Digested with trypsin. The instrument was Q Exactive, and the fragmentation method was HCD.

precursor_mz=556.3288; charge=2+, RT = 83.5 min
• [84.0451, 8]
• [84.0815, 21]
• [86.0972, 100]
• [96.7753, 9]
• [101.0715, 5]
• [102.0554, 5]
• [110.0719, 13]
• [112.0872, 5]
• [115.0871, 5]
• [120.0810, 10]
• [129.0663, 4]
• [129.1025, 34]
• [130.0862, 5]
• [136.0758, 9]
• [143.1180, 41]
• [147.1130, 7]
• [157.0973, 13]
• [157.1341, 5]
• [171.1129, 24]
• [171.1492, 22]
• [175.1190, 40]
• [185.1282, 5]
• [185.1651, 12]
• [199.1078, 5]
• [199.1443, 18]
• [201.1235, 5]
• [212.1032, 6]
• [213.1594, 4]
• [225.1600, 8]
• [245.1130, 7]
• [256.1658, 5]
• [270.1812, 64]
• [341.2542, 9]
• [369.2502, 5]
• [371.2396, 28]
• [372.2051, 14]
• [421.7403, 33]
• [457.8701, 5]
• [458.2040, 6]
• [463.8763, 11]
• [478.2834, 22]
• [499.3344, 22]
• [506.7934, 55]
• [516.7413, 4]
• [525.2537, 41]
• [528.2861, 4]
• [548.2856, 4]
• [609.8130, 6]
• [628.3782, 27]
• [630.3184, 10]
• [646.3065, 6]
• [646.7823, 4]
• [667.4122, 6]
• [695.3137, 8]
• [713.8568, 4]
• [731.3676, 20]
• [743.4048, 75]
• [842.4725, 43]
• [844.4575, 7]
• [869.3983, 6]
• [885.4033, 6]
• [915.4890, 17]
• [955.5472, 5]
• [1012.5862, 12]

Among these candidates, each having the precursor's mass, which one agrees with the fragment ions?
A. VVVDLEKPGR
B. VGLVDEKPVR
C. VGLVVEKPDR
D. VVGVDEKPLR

B
Matched ions (b and y): 4 for A, 14 for B, 12 for C and 5 for D.

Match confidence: 0.99
Fragment matches:
immonium E-H2O	84.05
immonium K-NH3	84.08
immonium L/I	86.10
immonium E	102.06
immonium R-NH3	112.09
a2	129.10
int GL-CO	143.12
b2	157.10
int GL	171.11
y1	175.12
int LV-CO	185.17
int LV	213.16
b3	270.18
a4	341.25
b4	369.25
y3	371.24
y6 2+	372.21
y7 2+	421.74
y8 2+	478.28
y4	499.33
y9 2+	506.79
y5	628.38
y6	743.40
y7	842.47
y9	1012.59